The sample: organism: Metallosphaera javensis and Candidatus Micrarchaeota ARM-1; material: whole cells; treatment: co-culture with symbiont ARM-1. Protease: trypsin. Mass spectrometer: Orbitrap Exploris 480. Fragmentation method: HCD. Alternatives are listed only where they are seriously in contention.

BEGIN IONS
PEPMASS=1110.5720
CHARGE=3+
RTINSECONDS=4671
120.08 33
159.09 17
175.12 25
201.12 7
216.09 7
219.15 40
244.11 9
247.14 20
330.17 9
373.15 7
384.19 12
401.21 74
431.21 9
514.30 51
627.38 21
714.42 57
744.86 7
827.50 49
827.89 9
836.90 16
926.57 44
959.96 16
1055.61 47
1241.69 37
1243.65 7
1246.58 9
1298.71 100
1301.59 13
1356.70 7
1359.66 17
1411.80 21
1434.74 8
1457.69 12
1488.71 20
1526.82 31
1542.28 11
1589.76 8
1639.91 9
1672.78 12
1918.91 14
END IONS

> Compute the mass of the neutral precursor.
3328.694 Da, the result of (m/z minus 1.00728) times 3.

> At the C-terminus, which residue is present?
Arginine [R].

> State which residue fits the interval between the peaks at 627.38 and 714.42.
Delta = 87.04; match: serine (S) (residue mass 87.03).

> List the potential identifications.
FVSQGVNENRDIETTLDIGWEVLSILPER
Assignment confidence: very strong, 99%
Runners-up: none in contention

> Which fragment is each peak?
120.08 immonium F, 159.09 immonium W, 175.12 y1, 201.12 int LS, 219.15 a2, 244.11 int GW, 247.14 b2, 330.17 int TLD, 373.15 int GWE, 384.19 y3-17, 401.21 y3, 431.21 int TTLD, 514.30 y4, 627.38 y5, 714.42 y6, 744.86 b13^2+, 827.50 y7, 836.90 b15-18^2+, 926.57 y8, 959.96 b17^2+, 1055.61 y9, 1241.69 y10, 1246.58 b11, 1298.71 y11, 1356.70 y23^2+, 1359.66 b12, 1411.80 y12, 1434.74 y25^2+, 1488.71 b13, 1526.82 y13, 1542.28 y27^2+, 1589.76 b14, 1639.91 y14, 1672.78 b15-18, 1918.91 b17

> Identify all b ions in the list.
b2, b11, b12, b13, b14 and b17.

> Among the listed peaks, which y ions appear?
y1, y3, y4, y5, y6, y7, y8, y9, y10, y11, y12, y13, y14, y23, y25 and y27.

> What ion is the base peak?
Peak at m/z 1298.71, assigned y11: the last 11 residues (GWEVLSILPER), charge 1+.

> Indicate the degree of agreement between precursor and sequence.
Calculated m/z: 1110.5719; error: +0.1 ppm.